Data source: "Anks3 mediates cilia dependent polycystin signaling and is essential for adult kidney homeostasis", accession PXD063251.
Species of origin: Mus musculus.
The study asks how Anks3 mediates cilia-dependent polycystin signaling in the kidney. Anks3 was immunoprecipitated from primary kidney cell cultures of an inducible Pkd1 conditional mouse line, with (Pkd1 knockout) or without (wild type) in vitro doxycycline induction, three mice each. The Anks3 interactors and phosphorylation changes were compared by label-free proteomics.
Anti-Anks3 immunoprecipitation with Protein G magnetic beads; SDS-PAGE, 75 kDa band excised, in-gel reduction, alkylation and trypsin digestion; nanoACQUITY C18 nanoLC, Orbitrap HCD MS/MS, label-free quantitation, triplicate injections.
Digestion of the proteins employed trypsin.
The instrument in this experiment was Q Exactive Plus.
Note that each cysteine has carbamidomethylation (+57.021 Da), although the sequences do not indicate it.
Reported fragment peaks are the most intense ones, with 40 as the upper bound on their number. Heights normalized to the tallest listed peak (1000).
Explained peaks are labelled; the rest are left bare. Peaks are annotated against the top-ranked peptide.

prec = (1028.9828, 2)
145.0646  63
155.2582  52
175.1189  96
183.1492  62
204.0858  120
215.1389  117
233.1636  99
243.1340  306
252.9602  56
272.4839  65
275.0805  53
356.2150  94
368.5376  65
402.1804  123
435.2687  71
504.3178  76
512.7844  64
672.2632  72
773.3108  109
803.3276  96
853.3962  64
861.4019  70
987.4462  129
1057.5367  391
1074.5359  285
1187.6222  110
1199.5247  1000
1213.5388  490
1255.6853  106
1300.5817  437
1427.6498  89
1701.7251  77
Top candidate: no peptide assigned
Observed mass: 2055.951 Da